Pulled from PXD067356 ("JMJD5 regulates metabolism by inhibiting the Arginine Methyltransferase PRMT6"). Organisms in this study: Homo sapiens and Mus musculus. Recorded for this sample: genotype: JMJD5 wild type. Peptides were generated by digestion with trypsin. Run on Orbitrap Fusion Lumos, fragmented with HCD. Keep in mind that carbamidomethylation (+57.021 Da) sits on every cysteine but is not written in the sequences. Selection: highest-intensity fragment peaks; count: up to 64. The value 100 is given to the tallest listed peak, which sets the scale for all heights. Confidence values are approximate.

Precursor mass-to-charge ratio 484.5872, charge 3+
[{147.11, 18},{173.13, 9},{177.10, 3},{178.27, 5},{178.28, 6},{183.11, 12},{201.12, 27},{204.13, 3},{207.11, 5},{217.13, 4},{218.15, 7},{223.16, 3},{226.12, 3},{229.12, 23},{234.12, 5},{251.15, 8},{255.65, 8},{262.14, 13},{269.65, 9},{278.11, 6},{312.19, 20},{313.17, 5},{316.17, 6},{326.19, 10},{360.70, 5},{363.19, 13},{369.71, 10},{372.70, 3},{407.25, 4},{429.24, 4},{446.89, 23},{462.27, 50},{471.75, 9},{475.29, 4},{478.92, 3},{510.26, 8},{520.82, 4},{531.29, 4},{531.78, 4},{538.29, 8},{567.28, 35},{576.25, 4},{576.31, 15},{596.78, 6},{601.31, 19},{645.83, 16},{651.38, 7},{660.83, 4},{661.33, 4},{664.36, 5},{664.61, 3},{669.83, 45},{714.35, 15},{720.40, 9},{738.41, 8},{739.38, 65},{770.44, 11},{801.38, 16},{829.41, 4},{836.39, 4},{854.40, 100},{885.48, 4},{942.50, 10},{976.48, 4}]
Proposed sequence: LHRMLSFGFTDK (confident, 99%)
Elemental formula: C66H102N18O17S | Calculated monoisotopic mass: 1450.7391 Da | Matched intensity: 41% | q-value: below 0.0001 | Order not fixed by the main ion series: none
Interpreted peaks: y1 at 147.11 | y2 at 262.14 | y3 at 363.19 | y4 at 510.26 | y5 at 567.28 | y6 at 714.35 | y7 at 801.38 | y10(2+) at 601.31 | y11(2+) at 669.83 | y11(3+) at 446.89 | b2 at 251.15 | b3 at 407.25 | b3(2+) at 204.13 | b4 at 538.29 | b4(2+) at 269.65 | b5 at 651.38 | b5(2+) at 326.19 | b6 at 738.41 | b6(2+) at 369.71 | b7 at 885.48 | b8 at 942.50 | b8(2+) at 471.75 | y11-H2O(2+) at 660.83 | y11-NH3(2+) at 661.33 | b6-H2O at 720.40 | b6-H2O(2+) at 360.70 | a2 at 223.16